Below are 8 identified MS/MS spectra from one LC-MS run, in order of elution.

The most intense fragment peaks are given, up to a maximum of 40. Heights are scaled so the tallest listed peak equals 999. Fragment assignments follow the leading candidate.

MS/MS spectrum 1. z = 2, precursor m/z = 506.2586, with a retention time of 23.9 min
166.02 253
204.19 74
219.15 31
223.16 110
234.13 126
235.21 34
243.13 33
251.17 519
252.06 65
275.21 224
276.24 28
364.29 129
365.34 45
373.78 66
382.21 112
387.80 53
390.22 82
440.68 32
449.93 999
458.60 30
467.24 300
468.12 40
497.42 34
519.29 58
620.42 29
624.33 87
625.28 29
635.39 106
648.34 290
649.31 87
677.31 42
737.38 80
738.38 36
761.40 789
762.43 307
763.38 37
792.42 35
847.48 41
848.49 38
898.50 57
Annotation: 204.19: y2 +GK | 275.21: y3 +A | 390.22: y4 +D | 519.29: y5 +E | 648.34: y6 +E | 761.40: y7 +I | 898.50: y8 +H | 449.93: y8++ | 251.17: b2 +IH | 364.29: b3 +I | 737.38: b6 +EED | 234.13: b2-NH3 | 847.48: b8-H2O | 223.16: a2 | 497.42: p-H2O++ | 365.34: b3 isotope | 649.31: y6 isotope | 738.38: b6 isotope | 762.43: y7 isotope
Possible identities:
1. IHIEEDAGK (0.99)

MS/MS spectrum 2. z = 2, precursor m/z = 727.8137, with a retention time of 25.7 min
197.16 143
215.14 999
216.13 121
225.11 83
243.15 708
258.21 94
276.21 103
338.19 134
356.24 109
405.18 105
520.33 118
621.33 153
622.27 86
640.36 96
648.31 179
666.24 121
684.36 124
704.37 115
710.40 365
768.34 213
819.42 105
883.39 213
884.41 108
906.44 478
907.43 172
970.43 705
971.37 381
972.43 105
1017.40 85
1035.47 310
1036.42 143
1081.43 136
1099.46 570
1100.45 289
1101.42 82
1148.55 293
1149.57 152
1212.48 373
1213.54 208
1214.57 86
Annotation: 276.21: y2 +EK | 405.18: y3 +E | 520.33: y4 +D | 621.33: y5 +T | 768.34: y6 +M[Oxidation] | 883.39: y7 +D | 970.43: y8 +S | 1099.46: y9 +E | 1212.48: y10 +L | 243.15: b2 +EI | 356.24: b3 +L | 258.21: y2-H2O | 1081.43: y9-H2O | 225.11: b2-H2O | 338.19: b3-H2O | 215.14: a2 | 884.41: y7 isotope | 971.37: y8 isotope | 1100.45: y9 isotope | 1213.54: y10 isotope
Possible identities:
1. EILESDM[Oxidation]TDEEK (0.99)

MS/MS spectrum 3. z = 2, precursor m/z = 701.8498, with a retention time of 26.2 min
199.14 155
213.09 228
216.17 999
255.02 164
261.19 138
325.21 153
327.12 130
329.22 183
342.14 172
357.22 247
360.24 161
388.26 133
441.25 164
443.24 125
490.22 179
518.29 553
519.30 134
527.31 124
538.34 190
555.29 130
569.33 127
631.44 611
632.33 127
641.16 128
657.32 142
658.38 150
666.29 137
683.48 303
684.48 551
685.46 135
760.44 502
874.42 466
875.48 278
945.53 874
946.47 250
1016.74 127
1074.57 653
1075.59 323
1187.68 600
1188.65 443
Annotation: 518.29: y4 | 631.44: y5 +I | 760.44: y6 +E | 874.42: y7 +N | 945.53: y8 +A | 1074.57: y9 +E | 1187.68: y10 +L | 658.38: y11++ +Q | 216.17: b2 +SQ | 329.22: b3 +L | 199.14: b2-NH3 | 441.25: b4-NH3 | 519.30: y4 isotope | 632.33: y5 isotope | 875.48: y7 isotope | 946.47: y8 isotope | 1075.59: y9 isotope | 1188.65: y10 isotope
Possible identities:
1. SQLEANEISQQR (0.99)

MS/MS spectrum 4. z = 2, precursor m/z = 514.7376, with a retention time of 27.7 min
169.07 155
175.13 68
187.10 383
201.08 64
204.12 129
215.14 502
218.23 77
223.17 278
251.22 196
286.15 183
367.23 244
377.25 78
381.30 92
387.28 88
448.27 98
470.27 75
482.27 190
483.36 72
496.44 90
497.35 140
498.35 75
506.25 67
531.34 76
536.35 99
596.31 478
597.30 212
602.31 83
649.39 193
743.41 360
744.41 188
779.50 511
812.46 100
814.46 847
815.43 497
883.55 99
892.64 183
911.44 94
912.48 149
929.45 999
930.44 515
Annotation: 204.12: y2 +GK | 367.23: y3 +Y | 482.27: y4 +D | 596.31: y5 +N | 743.41: y6 +F | 814.46: y7 +A | 929.45: y8 +D | 215.14: b2 +VD | 286.15: b3 +A | 911.44: y8-H2O | 912.48: y8-NH3 | 187.10: a2 | 483.36: y4 isotope | 597.30: y5 isotope | 744.41: y6 isotope | 815.43: y7 isotope | 930.44: y8 isotope
Possible identities:
1. VDAFNDYGK (0.99)

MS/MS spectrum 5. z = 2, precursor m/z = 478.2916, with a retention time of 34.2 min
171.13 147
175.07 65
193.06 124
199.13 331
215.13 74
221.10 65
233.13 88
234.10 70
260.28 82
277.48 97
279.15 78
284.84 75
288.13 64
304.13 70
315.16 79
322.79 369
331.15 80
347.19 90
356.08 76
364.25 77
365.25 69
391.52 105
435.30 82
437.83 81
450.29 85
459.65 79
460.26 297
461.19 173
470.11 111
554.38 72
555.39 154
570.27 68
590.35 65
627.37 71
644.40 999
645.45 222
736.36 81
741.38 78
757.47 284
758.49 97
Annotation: 175.07: y1 +R | 288.13: y2 +I | 644.40: y5 +PQM | 322.79: y5++ | 757.47: y6 +I | 199.13: b2 +VV | 627.37: y5-NH3 | 171.13: a2 | 470.11: p-NH3++ | 645.45: y5 isotope | 758.49: y6 isotope
Possible identities:
1. VVIPQMIR (0.95)

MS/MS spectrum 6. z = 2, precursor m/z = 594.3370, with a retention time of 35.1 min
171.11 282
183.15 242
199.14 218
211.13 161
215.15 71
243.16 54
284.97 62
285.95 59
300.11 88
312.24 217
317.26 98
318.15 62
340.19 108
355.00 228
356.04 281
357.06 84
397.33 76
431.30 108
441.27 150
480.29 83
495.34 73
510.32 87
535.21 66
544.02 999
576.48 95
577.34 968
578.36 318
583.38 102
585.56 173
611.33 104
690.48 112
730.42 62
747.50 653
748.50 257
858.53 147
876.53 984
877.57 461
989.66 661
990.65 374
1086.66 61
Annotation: 317.26: y3 +GLK | 480.29: y4 +Y | 577.34: y5 +P | 690.48: y6 +I | 747.50: y7 +G | 876.53: y8 +E | 989.66: y9 +L | 495.34: y9++ | 1086.66: y10 +P | 544.02: y10++ | 199.14: b2 +TP | 312.24: b3 +L | 441.27: b4 +E | 611.33: b6 +GI | 243.16: y2-NH3 | 730.42: y7-NH3 | 858.53: y8-H2O | 171.11: a2 | 583.38: a6 | 585.56: p-H2O++ | 578.36: y5 isotope | 748.50: y7 isotope | 877.57: y8 isotope | 990.65: y9 isotope
Possible identities:
1. TPLEGIPYGLK (0.99)

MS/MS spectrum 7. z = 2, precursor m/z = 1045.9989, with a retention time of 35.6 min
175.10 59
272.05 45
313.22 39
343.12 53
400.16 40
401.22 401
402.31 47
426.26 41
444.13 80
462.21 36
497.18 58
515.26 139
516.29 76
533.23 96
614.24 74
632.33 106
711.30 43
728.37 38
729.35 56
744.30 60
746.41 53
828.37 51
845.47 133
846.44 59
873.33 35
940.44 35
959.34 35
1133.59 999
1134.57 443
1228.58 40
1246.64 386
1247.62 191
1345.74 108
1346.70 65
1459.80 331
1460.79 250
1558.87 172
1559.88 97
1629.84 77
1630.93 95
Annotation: 401.22: y3 +PER | 516.29: y4 +D | 744.30: y6 +VE | 873.33: y7 +E | 1133.59: y9 +PY | 1246.64: y10 +I | 1345.74: y11 +V | 1459.80: y12 +N | 1558.87: y13 +V | 1629.84: y14 +A | 462.21: b5 | 533.23: b6 +A | 632.33: b7 +V | 746.41: b8 +N | 845.47: b9 +V | 1228.58: y10-H2O | 272.05: b3-H2O | 343.12: b4-H2O | 444.13: b5-H2O | 515.26: b6-H2O | 614.24: b7-H2O | 728.37: b8-H2O | 729.35: b8-NH3 | 828.37: b9-NH3 | 940.44: b10-H2O | 402.31: y3 isotope | 846.44: b9 isotope | 1134.57: y9 isotope | 1247.62: y10 isotope | 1346.70: y11 isotope | 1460.79: y12 isotope | 1559.88: y13 isotope | 1630.93: y14 isotope
Possible identities:
1. DSSATAVNVIPYEVEDPER (0.99)

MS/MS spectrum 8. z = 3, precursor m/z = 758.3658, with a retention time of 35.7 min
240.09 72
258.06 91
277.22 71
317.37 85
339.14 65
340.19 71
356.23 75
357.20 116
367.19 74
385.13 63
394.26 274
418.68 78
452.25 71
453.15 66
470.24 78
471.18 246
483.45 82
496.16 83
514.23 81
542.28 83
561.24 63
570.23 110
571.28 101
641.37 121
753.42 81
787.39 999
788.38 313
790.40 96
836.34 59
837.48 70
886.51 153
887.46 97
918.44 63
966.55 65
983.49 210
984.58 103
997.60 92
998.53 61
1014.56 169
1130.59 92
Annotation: 317.37: y3 +VAK | 561.24: y5 +ED | 787.39: y7 +PE | 394.26: y7++ | 886.51: y8 +V | 1014.56: y9 +Q | 258.06: b2 +QE | 357.20: b3 +V | 470.24: b4 +L | 753.42: b7 +PDA | 983.49: b9 +TE | 1130.59: b10 +F | 997.60: y9-NH3 | 240.09: b2-H2O | 339.14: b3-H2O | 340.19: b3-NH3 | 452.25: b4-H2O | 837.48: b8-NH3 | 966.55: b9-NH3 | 788.38: y7 isotope | 887.46: y8 isotope | 984.58: b9 isotope | 998.53: y9-NH3 isotope
Possible identities:
1. QEVLPDATEFEQVPEEDVAK (0.99)

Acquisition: An anaerobic enrichment culture dominated by Acetobacterium wieringae (with a minor Comamonas sp.) was grown on H2/bicarbonate with or without isoprene to find proteins involved in isoprene reduction to methylbutene. Label-free comparative metaproteomics of replicate cultures from both conditions was combined with metagenome-assembled genomes. Conditions of this sample: organism: enrichment culture (Acetobacterium wieringae and Comamonas sp.); material: cells; medium: H2/bicarbonate minimal medium; treatment: isoprene; time: 10 days. Protein cleavage by trypsin. Spectra from Orbitrap Fusion Lumos, fragmentation method HCD. Expect fragment mass errors of up to 0.5 m/z.